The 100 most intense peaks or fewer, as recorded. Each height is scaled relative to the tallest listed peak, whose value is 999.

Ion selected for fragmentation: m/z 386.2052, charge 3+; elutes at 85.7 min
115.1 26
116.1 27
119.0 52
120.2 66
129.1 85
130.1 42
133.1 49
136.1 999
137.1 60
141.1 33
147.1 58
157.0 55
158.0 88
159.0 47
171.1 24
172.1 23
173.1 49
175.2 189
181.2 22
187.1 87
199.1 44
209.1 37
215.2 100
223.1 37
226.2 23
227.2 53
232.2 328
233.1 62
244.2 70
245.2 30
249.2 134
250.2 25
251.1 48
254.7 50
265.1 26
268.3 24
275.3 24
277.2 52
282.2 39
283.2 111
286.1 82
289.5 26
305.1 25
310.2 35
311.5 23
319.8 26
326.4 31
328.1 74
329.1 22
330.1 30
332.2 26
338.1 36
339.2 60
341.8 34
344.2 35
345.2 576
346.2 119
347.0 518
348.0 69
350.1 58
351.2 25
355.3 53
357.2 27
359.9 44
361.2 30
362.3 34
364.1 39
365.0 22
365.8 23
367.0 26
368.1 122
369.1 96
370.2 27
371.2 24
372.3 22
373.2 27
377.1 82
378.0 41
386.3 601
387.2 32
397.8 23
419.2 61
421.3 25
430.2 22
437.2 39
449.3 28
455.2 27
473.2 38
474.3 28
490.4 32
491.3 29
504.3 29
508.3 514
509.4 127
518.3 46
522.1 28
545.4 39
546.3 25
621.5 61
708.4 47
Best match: VGEYSLYIGR
P(correct): 0.99
Formula: C53H81N13O16
Calculated mass: 1155.5924 Da
Precursor mass error: +1.2 ppm
Matched intensity: 40%
Bond coverage: 7 of 9
Neutral mass: 1155.594 Da
Order not shown by the fragments: V1-E3
Peak assignments:
* 136.1 = imm(Y)
* 345.2 = y3
* 508.3 = y4
* 232.2 = y2
* 175.2 = y1
* 509.4 = y4 M+1
* 215.2 = y2-NH3
* 158.0 = y1-NH3
* 129.1 = a2
* 286.1 = b3
* 621.5 = y5
* 708.4 = y6
* 449.3 = b4

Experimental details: Species: Homo sapiens. Sample details: material: neuron-derived exosomes from blood plasma; clinical group: Parkinson disease; extract: L1CAM immunocapture, S-trap tryptic digest. The protease here was trypsin. The mass spectrometer used was Orbitrap Fusion, with HCD as the fragmentation method. Fragments were measured at unit resolution, so match them within 0.5 m/z.